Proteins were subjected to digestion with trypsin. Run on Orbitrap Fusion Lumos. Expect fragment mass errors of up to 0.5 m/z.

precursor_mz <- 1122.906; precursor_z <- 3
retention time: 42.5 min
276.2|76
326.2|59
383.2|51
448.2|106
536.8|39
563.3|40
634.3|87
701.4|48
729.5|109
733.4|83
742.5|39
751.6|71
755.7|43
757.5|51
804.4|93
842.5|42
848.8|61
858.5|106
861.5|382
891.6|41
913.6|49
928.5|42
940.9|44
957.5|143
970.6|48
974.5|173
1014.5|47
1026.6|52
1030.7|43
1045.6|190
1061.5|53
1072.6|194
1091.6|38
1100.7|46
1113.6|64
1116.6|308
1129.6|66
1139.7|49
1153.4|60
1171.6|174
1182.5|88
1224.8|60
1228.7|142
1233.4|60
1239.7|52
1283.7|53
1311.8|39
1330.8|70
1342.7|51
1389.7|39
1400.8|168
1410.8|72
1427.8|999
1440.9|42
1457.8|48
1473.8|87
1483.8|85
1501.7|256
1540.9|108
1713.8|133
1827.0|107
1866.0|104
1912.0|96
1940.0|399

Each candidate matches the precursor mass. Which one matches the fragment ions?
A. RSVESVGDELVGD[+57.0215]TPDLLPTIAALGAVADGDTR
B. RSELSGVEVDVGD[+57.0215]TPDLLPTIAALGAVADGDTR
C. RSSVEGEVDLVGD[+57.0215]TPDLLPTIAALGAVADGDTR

Selected: B, RSELSGVEVDVGD[+57.0215]TPDLLPTIAALGAVADGDTR.

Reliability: 90%
Fragment ions:
- y15, 1427.8
- b18, 1940.0
- y9, 861.5
- y12, 1116.6
- b14, 1501.7
- b10, 1072.6
- y11, 1045.6
- b11, 1171.6
- y10, 974.5
- b13, 1400.8
- b9 or y10-NH3, 957.5
- b12, 1228.7
- b16, 1713.8
- b7, 729.5
- y16, 1540.9
- b17, 1827.0
- b8, 858.5
- y4, 448.2
- y19, 1866.0
- a18, 1912.0
- y8, 804.4
- y6, 634.3
- a14, 1473.8
- b14-H2O, 1483.8
- y7, 733.4
- y2, 276.2
- y15-NH3, 1410.8
- b14++, 751.6
- y14, 1330.8
- b18++, 970.6
- y5, 563.3
- b10++, 536.8